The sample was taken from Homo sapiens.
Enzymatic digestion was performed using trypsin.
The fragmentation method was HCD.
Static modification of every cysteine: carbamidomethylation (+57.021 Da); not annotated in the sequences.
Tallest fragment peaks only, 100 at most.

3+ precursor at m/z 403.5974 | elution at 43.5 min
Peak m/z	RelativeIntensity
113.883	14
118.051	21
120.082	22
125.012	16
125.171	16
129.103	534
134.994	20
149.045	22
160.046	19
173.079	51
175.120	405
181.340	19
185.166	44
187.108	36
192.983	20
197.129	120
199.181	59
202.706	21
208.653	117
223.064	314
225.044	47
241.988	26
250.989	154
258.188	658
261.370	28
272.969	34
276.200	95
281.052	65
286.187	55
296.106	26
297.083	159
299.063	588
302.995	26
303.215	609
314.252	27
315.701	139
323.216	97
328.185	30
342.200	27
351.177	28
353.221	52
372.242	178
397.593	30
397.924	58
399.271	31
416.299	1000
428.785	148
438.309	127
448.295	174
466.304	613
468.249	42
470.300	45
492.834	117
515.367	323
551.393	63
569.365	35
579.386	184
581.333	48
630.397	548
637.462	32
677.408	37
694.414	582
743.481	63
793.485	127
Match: [Gln->pyro-Glu]-QLKLIDVLKR 0.99
Theoretical neutral mass: 1207.7652 Da
Matched intensity: 70%
Bonds covered: 8 of 9
Protein: Testis-expressed protein 9 (TEX9, Q8N6V9)
Organism: Homo sapiens
Measured neutral mass: 1207.770 Da
Peak identities:
- 416.299: y3+
- 258.188: y4++
- 466.304: b4+
- 303.215: y2+
- 694.414: b6+
- 630.397: y5+
- 175.120: y1+
- 515.367: y4+
- 579.386: b5+
- 372.242: y6++
- 448.295: b4-H2O+
- 428.785: y7++
- 315.701: y5++
- 793.485: b7+
- 438.309: a4+
- 197.129: a2+
- 492.834: y8++
- 208.653: y3++
- 551.393: a5+
- 743.481: y6+
- 397.924: parent-NH3+++
- 286.187: y2-NH3+
- 353.221: b3+
- 470.300: int(KLID)
- 399.271: y3-NH3+
- 397.593: parent-H2O+++
- 328.185: int(IDV)